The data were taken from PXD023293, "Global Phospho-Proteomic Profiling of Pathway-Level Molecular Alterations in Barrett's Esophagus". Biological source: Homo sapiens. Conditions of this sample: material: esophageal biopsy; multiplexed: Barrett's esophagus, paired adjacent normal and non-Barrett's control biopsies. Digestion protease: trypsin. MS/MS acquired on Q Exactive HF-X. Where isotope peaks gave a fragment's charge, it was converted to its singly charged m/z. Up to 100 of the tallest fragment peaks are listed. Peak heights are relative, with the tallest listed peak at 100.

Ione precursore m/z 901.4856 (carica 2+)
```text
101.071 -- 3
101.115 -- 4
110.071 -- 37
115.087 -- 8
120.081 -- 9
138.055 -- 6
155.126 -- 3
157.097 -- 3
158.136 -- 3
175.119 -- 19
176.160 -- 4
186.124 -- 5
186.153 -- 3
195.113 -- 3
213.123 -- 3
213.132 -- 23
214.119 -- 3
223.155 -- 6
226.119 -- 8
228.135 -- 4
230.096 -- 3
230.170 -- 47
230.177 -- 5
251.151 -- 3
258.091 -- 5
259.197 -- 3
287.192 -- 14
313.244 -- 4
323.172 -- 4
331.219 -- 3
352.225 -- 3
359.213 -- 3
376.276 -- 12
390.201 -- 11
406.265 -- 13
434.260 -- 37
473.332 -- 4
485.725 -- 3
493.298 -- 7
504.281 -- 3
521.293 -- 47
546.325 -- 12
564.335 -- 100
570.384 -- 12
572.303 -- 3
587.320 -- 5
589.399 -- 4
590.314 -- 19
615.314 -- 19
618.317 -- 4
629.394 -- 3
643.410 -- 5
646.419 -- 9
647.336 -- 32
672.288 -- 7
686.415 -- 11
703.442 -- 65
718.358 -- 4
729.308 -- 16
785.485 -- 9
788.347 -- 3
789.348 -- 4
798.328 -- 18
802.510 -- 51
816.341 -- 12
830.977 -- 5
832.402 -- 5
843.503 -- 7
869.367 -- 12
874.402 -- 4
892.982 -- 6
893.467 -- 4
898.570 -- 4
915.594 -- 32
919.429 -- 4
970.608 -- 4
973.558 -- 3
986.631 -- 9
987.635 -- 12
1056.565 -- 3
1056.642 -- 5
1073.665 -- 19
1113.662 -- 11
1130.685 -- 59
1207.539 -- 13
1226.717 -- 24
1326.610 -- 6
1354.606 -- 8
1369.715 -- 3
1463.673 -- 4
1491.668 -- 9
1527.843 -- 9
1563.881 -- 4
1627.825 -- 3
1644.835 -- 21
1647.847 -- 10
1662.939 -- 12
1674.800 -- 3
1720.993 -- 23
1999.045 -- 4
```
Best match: (tmt)-GFSC(triox)GSAIVGGGK(tmt)R
Chance of being right: 90%
PTMs: a TMT 6/10/11-plex tag on the N-terminus, trioxidation on C4 and a TMT 6/10/11-plex tag on K13
Precursor mass error: +0.5 ppm
Matched intensity: 47%
From protein: Keratin, type II cytoskeletal 4 (KRT4, P19013)
Position in protein: 14-27
Protein's organism: Homo sapiens
Residues the ladder does not order: G12-K13
Peak labels:
- y1, 175.119
- y3, 589.399
- y4, 646.419
- y5, 703.442
- y6, 802.510
- y7, 915.594
- y8, 986.631
- y9, 1073.665
- y10, 1130.685
- b1, 287.192
- b2, 434.260
- b3, 521.293
- b4, 672.288
- b5, 729.308
- b6, 816.341
- y4-NH3, 629.394
- y5-NH3, 686.415
- y6-NH3, 785.485
- y7-NH3, 898.570
- y9-NH3, 1056.642
- y10-NH3, 1113.662
- b6-H2O, 798.328
- b7-H2O, 869.367
- a1, 259.197
- a2, 406.265
- a3, 493.298
- a6, 788.347
- internal VG, 157.097
- internal VGG, 214.119
- immonium F, 120.081
- tag ion, 230.170